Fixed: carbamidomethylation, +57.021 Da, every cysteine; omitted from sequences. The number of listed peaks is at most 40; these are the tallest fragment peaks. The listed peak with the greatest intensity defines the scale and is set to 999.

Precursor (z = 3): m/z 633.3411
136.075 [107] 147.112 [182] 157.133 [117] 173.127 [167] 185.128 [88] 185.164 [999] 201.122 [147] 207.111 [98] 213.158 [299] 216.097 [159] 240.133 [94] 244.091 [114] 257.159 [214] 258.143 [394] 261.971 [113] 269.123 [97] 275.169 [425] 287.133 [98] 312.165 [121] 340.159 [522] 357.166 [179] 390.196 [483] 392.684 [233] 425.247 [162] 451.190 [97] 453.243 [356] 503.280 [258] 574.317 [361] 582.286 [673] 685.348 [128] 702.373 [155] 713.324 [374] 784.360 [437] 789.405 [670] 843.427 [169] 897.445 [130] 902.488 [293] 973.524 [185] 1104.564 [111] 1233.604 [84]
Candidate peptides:
1. LVPGGGAIEMALSQALDQK (near certain, 99%)
Precursor mass error: +1.9 ppm | Explained intensity: 72% | Bond coverage: 12 of 18 | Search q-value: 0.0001 | Source protein: T-complex protein 1 subunit gamma (TRIADDRAFT_50033, B3RS97) | Precursor neutral mass: 1897.001 Da | Residues whose order the peaks leave open: L1-V2, P3-I8
Peaks accounted for:
147.112 y1
275.169 y2
390.196 y3
503.280 y4
574.317 y5
702.373 y6
789.405 y7
902.488 y8
973.524 y9
1104.564 y10
1233.604 y11
843.427 y17++
213.158 b2
257.159 y2-H2O
258.143 y2-NH3
685.348 y6-NH3
185.164 a2
157.133 AI-CO internal
173.127 LS-CO internal
185.128 AI internal
201.122 LS internal
216.097 SQ internal
244.091 DQ internal
269.123 PGGG internal
287.133 SQA internal
340.159 PGGGA internal
453.243 PGGGAI internal

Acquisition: Species of origin: Trichoplax sp. H2. Conditions of this sample: material: whole animals. The enzyme used for digestion was trypsin. Fragmentation by HCD; spectra measured on Q Exactive.